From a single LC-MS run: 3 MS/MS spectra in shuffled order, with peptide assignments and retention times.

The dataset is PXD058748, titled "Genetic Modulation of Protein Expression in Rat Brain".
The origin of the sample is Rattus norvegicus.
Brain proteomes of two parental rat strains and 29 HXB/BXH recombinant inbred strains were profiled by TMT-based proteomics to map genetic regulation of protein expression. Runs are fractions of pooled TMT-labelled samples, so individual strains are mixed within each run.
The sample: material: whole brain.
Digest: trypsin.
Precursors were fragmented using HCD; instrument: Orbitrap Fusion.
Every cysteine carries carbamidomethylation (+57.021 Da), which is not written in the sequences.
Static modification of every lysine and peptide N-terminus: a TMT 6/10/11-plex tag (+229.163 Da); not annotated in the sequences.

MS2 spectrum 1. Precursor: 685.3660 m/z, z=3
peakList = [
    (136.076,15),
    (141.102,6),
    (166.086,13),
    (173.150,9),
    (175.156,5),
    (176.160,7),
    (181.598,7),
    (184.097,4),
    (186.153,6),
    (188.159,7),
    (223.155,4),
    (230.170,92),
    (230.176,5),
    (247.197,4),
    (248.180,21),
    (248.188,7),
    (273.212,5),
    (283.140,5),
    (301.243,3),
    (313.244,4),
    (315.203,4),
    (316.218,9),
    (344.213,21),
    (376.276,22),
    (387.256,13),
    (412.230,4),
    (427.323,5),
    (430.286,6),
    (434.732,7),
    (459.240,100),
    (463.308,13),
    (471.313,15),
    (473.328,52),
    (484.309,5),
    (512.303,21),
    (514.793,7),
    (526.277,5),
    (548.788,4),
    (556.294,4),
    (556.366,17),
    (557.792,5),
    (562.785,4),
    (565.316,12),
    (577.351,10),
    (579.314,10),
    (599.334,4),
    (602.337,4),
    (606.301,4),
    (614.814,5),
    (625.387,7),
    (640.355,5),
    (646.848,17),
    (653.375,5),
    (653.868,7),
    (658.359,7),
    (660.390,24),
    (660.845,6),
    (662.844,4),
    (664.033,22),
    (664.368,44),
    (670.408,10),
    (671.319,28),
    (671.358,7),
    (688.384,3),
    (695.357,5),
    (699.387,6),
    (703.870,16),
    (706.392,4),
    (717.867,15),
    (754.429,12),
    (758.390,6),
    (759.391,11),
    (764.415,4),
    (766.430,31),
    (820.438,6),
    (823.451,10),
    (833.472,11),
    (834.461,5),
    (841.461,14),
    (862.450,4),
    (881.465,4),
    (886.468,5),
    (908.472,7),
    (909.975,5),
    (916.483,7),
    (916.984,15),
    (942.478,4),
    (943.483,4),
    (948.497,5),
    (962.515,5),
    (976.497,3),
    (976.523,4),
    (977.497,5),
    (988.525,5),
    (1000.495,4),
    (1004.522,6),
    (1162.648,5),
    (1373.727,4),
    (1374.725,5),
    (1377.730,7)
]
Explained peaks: 376.276: y1, 473.328: y2, 344.213: b1, 459.240: b2, 556.294: b3, 671.319: b4, 514.793: b5(2+), 579.314: b6(2+), 660.845: b7(2+), 717.867: b8(2+), 556.366: y3-CH4SO, 670.408: y4-CH4SO, 833.472: y5-CH4SO, 962.515: y6-CH4SO, 316.218: a1, 664.033: parent-CH4SO(3+), 602.337: DKE internal, 699.387: PDKE internal, 764.415: KEYN internal, 862.450: PDKEY internal, 976.497: PDKEYN internal, 136.076: imm Y, 230.170: cleaved tag, 664.368: parent-CH4SO(3+)+i
First choice: NDPDKEYNM[Oxidation]PK
Confidence: 99%
Elution time: 17.2 minutes

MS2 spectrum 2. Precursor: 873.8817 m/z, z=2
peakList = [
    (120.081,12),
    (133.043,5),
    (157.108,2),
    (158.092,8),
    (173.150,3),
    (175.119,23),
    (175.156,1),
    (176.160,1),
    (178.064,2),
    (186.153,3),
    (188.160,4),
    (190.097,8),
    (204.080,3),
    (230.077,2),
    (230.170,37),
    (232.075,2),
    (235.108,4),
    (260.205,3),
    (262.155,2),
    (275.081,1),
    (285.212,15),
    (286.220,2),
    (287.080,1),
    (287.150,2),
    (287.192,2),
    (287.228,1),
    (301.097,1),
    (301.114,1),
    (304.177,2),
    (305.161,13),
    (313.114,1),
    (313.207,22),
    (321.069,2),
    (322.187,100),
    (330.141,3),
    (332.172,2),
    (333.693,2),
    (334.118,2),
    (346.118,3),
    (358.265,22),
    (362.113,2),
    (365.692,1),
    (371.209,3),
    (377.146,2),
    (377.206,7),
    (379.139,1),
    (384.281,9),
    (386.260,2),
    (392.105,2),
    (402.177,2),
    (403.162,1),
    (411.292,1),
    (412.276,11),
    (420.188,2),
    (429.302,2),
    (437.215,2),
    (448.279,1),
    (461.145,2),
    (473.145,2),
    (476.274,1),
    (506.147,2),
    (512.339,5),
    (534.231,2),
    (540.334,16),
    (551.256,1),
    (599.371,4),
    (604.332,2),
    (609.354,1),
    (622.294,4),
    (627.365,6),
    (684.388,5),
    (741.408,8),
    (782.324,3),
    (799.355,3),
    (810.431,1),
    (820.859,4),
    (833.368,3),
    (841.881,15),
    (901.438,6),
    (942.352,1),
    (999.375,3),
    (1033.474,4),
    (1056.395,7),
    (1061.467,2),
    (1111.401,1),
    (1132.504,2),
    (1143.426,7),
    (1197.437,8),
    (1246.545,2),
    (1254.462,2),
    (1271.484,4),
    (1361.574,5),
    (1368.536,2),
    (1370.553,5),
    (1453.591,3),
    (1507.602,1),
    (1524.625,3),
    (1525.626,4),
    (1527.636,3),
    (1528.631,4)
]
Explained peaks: 175.119: y1, 322.187: y2, 437.215: y3, 551.256: y4, 622.294: y5, 782.324: y6, 942.352: y7, 999.375: y8, 1056.395: y9, 1143.426: y10, 1271.484: y11, 1370.553: y12, 377.206: b1, 476.274: b2, 604.332: b3, 157.108: y1-H2O, 158.092: y1-NH3, 304.177: y2-H2O, 305.161: y2-NH3, 420.188: y3-NH3, 534.231: y4-NH3, 1254.462: y11-NH3, 412.276: b2-CH4SO, 540.334: b3-CH4SO, 627.365: b4-CH4SO, 684.388: b5-CH4SO, 741.408: b6-CH4SO, 901.438: b7-CH4SO, 1061.467: b8-CH4SO, 1132.504: b9-CH4SO, 1246.545: b10-CH4SO, 1361.574: b11-CH4SO, 448.279: a2, 841.881: parent-CH4SO(2+), 275.081: GGC internal, 301.114: AND internal, 330.141: QSGG internal, 346.118: CAN internal, 362.113: SGGC internal, 377.146: NDF internal, 392.105: CCA internal, 461.145: CAND internal, 506.147: CCAN internal, 120.081: imm F, 133.043: imm C(cam), 230.170: cleaved tag
First choice: M[Oxidation]VQSGGCCANDFR
Confidence: 99%
Elution time: 17.8 minutes

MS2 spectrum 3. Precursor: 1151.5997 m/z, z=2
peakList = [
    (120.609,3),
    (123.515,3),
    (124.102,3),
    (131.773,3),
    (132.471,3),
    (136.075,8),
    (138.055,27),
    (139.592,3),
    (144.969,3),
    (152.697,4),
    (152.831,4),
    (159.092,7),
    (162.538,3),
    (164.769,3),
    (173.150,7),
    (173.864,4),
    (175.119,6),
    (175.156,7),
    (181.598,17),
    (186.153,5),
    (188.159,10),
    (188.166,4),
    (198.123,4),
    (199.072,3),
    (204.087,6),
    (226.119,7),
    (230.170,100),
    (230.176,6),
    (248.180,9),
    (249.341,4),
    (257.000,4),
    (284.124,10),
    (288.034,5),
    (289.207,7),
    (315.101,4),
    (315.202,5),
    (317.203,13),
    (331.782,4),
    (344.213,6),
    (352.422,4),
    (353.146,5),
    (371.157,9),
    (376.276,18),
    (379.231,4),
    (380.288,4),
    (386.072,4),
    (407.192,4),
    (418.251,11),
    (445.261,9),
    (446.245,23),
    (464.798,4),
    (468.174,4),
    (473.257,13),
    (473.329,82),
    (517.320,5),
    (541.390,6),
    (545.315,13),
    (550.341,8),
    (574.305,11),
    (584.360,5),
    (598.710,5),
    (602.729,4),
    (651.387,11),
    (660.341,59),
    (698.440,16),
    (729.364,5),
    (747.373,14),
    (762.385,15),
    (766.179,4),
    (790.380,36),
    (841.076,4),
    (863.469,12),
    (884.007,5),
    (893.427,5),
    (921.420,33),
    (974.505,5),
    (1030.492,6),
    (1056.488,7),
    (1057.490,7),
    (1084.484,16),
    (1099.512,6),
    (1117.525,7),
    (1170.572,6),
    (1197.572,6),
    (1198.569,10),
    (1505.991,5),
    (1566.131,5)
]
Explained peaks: 376.276: y1, 473.329: y2, 698.440: y4, 317.203: b1, 446.245: b2, 545.315: b3, 660.341: b4, 747.373: b5, 1030.492: b8, 1117.525: b9, 584.360: y3-NH3, 729.364: b5-H2O, 1099.512: b9-H2O, 289.207: a1, 418.251: a2, 517.320: a3, 284.124: PGE internal, 371.157: SPGE internal, 159.092: imm W, 230.170: cleaved tag
First choice: SEVDSPGESLSWTPQPK
Confidence: 99%
Elution time: 38.0 minutes